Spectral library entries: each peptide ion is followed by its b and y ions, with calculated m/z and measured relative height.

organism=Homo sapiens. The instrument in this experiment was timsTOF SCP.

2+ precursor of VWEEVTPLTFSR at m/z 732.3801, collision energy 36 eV
286.15 76 b2
415.20 74 b3
510.27 39 y4
544.24 100 b4
643.31 62 b5
720.40 83 y6
744.36 31 b6
821.45 86 y7
920.52 92 y8
1049.56 32 y9
1178.61 57 y10

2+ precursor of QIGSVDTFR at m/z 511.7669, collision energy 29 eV
322.19 25 y2
386.20 31 b4
423.24 46 y3
538.26 100 y4
637.33 71 y5
724.36 41 y6
781.38 59 y7
848.41 52 b8
894.47 5 y8

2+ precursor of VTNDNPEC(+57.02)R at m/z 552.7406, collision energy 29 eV
335.15 78 y2
430.19 77 b4
464.19 55 y3
544.24 55 b5
561.24 100 y4
675.29 51 y5
790.31 31 y6
904.36 63 y7
1005.41 41 y8